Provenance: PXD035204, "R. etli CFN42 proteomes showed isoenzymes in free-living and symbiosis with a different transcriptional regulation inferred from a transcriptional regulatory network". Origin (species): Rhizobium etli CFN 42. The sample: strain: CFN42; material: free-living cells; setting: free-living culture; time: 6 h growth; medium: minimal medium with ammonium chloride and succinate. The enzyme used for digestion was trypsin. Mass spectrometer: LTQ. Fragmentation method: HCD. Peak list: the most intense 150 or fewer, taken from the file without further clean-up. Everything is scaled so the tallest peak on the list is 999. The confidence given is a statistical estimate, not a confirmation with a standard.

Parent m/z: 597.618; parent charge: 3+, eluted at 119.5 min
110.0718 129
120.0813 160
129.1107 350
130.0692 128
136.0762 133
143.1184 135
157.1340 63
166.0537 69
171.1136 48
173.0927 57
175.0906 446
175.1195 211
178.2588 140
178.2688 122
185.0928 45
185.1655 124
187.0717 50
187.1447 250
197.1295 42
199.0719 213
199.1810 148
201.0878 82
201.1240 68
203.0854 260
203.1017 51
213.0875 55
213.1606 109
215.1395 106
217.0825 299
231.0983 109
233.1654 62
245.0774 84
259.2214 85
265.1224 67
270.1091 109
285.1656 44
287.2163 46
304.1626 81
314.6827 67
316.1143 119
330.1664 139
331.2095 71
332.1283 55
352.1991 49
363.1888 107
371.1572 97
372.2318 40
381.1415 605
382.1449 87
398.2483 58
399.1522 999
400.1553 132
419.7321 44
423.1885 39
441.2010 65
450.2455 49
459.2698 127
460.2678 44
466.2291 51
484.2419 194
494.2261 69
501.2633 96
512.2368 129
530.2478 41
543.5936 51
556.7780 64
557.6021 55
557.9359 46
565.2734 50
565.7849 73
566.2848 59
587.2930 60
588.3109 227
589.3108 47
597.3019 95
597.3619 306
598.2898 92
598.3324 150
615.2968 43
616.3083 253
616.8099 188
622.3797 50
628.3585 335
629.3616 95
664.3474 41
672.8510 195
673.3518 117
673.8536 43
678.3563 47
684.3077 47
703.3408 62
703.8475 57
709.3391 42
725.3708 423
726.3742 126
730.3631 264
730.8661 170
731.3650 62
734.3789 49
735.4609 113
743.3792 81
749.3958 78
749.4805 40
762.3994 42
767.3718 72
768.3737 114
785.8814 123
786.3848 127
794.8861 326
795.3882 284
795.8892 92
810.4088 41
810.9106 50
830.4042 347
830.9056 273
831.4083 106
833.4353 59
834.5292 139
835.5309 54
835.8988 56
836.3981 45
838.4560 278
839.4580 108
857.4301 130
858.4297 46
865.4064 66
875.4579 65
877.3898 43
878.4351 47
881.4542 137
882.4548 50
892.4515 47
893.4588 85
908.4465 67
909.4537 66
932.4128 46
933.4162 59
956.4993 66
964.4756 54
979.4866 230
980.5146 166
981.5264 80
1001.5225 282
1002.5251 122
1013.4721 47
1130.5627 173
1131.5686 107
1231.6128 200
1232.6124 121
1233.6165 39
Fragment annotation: 110.0718 imm H | 136.0762 imm Y | 175.0906 a2 | 175.1195 y1 | 203.0854 b2 | 316.1143 internal-AED | 330.1664 internal-DLT | 331.2095 y3 | 332.1283 b3 | 363.1888 y6^2 | 419.7321 y7^2 | 459.2698 y4 | 501.2633 y8^2 | 556.7780 y9-H2O^2 | 565.7849 y9^2 | 566.2848 y9^2 M+1 | 588.3109 y5 | 589.3108 y5 M+1 | 616.3083 y10^2 | 616.8099 y10^2 M+1 | 672.8510 y11^2 | 673.3518 y11^2 M+1 | 673.8536 y11^2 M+2 | 725.3708 y6 | 726.3742 y6 M+1 | 730.3631 y12^2 | 730.8661 y12^2 M+1 | 731.3650 y12^2 M+2 | 785.8814 y13-H2O^2 | 786.3848 y13-H2O^2 M+1 | 794.8861 y13^2 | 795.3882 y13^2 M+1 | 795.8892 y13^2 M+2 | 830.4042 y14^2 | 830.9056 y14^2 M+1 | 831.4083 y14^2 M+2 | 838.4560 y7 | 839.4580 y7 M+1 | 1001.5225 y8 | 1002.5251 y8 M+1 | 1130.5627 y9 | 1131.5686 y9 M+1 | 1231.6128 y10 | 1232.6124 y10 M+1 | 1233.6165 y10 M+2
Possible peptides:
1. MAEDLTEYLHEQGVR - 99%
Chemical formula: C76H119N21O27S
Matched intensity: 41%
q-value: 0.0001
From protein: UvrABC system protein B (uvrB, Q2K749)
Residues: 587-601
Species: Rhizobium etli
Measured neutral mass: 1789.832 Da